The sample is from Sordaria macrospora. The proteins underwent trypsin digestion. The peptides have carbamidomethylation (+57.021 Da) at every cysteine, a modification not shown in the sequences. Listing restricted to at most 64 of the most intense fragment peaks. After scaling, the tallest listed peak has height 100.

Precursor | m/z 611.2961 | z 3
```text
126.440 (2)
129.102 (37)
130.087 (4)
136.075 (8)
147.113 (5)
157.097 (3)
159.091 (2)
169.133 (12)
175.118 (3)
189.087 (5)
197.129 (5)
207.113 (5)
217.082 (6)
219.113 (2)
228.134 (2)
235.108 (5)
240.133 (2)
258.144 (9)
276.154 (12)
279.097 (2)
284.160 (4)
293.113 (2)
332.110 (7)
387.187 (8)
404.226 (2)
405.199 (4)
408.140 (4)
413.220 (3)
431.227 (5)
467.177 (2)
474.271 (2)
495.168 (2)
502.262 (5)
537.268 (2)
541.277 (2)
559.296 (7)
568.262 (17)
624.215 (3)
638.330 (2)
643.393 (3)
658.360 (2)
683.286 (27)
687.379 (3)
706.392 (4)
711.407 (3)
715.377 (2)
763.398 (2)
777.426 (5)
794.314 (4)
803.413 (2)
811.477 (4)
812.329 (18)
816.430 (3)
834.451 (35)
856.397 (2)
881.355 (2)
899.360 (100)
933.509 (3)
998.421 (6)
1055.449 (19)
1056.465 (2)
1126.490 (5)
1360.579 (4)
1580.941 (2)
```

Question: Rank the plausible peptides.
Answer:
1. FKPVSFAGVSEDYEEK [very high]

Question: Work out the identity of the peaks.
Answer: y(1) at 147.113; y(2) at 276.154; y(3) at 405.199; y(4) at 568.262; y(5) at 683.286; y(6) at 812.329; y(7) at 899.360; y(8) at 998.421; y(9) at 1055.449; y(10) at 1126.490; y(12) at 1360.579; b(6) at 706.392; b(7) at 777.426; b(8) at 834.451; b(9) at 933.509; y(1)-H2O at 129.102; y(1)-NH3 at 130.087; y(2)-H2O at 258.144; y(3)-H2O at 387.187; y(6)-H2O at 794.314; y(7)-H2O at 881.355; b(4)-NH3²⁺ at 228.134; b(8)-H2O at 816.430; b(10)-NH3²⁺ at 502.262; GV internal at 157.097; PV-CO internal at 169.133; SE-CO internal at 189.087; PV internal at 197.129; SF-CO internal at 207.113; SE internal at 217.082; FA internal at 219.113; SF internal at 235.108; DY internal at 279.097; PVS internal at 284.160; YE internal at 293.113; SED internal at 332.110; EDY internal at 408.140; PVSF internal at 431.227; SEDY internal at 495.168; imm(Y) at 136.075

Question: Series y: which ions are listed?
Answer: y1, y2, y3, y4, y5, y6, y7, y8, y9, y10 and y12.

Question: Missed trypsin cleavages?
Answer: None.

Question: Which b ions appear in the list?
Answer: b6, b7, b8 and b9.